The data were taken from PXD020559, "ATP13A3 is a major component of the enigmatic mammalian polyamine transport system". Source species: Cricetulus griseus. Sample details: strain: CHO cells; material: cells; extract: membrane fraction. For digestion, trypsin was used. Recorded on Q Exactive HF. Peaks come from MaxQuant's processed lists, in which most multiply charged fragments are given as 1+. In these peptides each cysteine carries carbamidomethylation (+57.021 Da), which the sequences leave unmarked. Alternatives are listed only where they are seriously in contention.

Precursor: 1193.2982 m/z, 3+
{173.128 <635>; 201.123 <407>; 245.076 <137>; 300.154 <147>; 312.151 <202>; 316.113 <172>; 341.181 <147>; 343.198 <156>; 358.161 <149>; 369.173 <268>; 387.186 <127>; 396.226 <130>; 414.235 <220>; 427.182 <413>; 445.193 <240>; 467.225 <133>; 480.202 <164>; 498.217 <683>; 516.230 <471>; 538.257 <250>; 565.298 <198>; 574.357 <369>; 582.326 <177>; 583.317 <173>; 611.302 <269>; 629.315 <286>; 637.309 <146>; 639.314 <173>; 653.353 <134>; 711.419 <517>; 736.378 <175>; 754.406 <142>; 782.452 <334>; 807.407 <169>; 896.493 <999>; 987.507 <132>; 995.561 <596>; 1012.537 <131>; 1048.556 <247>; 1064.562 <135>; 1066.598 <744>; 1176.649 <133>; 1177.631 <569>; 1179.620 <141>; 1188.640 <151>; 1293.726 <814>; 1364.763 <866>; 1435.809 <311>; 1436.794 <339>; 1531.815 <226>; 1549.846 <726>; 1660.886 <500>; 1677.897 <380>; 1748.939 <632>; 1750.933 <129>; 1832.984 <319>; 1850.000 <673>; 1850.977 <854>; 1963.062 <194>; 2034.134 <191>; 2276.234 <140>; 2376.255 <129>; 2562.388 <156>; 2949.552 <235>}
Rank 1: SLEDALSQTASVTLQAITAQNAAVQAVNAHSNILK
Match probability: 0.99
Other contenders: none
Molecular formula: C152H257N45O54; Calculated monoisotopic mass: 3576.8748 Da; Mass error: -0.6 ppm; Share of listed intensity explained: 76%; Bonds covered: 21 of 34; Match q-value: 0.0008; Precursor neutral mass: 3576.873 Da; Stretches of unproven order: S1-L2, E3-D4, S7-A10, S11-V12, T13-Q15, V24-Q25, S31-K35
Marked peaks:
574.357: y5
711.419: y6
782.452: y7
896.493: y8
995.561: y9
1066.598: y10
1293.726: y12
1364.763: y13
1435.809: y14
1549.846: y15
1677.897: y16
1748.939: y17
1850.000: y18
1963.062: y19
2034.134: y20
1188.640: y23++
2562.388: y25
2949.552: y29
1531.815: y30++
201.123: b2
445.193: b4
516.230: b5
629.315: b6
1176.649: y11-H2O
1177.631: y11-NH3
1660.886: y16-NH3
1832.984: y18-NH3
312.151: b3-H2O
427.182: b4-H2O
498.217: b5-H2O
611.302: b6-H2O
173.128: a2
245.076: ED internal
300.154: DAL internal
316.113: EDA internal
343.198: TLQ internal
358.161: LED internal
387.186: DALS internal
414.235: TLQA internal